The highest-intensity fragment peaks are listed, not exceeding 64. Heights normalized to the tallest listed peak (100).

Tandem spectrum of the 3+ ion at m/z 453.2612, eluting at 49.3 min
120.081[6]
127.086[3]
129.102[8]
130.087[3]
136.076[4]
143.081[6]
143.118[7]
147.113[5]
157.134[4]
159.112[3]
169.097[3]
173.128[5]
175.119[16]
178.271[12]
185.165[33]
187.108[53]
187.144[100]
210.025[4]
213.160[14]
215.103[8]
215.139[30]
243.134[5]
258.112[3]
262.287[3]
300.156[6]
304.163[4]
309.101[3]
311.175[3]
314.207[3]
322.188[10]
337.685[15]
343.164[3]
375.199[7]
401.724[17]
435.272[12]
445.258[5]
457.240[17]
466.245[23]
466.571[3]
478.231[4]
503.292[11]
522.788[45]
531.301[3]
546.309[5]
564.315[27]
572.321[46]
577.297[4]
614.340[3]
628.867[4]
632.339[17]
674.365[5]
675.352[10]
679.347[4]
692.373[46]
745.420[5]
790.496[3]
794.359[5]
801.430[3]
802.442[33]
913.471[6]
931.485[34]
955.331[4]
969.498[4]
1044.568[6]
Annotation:
  175.119 y1
  185.165 internal LV-CO
  187.144 a2
  213.160 internal LV
  215.139 b2
  243.134 internal LE
  300.156 internal LEG
  304.163 y2
  314.207 b3
  375.199 y3
  401.724 y7++
  457.240 y8-H2O++
  466.245 y8++
  503.292 y4
  522.788 y9++
  572.321 y10++
  628.867 y11++
  632.339 y5
  745.420 y6
  802.442 y7
  913.471 y8-H2O
  931.485 y8
  1044.568 y9
Likeliest peptide: TLVLEGLEKAER 99%
Modifications: none; Calculated mass: 1356.7613 Da; Matched intensity: 60%; Bonds covered: 11 of 11; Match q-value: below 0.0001; Source protein: von Willebrand factor A domain-containing protein 8 (Vwa8, Q8CC88); Protein positions: 171-182; Taxon: Mus musculus; Measured neutral mass: 1356.762 Da; Stretches of unproven order: none

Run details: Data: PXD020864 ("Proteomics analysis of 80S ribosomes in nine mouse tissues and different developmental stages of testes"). Source species: Mus musculus. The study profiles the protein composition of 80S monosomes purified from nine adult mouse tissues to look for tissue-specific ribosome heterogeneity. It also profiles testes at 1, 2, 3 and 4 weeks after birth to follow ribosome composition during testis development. Recorded for this sample: material: kidney; time: adult; extract: 80S ribosome (monosome) proteins. Enzyme used for proteolysis: trypsin. For these measurements the instrument was Orbitrap Fusion Lumos and fragmentation was done by HCD.